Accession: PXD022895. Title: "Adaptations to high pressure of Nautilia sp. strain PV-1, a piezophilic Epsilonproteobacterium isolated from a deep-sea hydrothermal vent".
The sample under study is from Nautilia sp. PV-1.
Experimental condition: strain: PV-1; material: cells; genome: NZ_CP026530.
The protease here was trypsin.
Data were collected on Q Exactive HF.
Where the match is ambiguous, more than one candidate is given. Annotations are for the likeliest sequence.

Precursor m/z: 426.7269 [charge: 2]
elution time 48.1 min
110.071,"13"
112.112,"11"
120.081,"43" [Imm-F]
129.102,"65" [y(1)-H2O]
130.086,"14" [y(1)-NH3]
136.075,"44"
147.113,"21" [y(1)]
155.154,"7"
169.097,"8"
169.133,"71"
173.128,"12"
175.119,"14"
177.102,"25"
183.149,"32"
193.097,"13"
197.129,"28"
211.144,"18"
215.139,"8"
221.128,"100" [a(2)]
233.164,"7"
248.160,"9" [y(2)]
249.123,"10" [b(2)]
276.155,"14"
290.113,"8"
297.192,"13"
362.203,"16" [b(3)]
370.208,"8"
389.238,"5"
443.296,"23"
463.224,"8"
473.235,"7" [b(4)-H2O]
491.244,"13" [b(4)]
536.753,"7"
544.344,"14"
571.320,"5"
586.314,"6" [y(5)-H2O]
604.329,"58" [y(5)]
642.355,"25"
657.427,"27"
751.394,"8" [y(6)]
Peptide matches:
1) TFLENTK - high
Measured neutral mass: 851.439 Da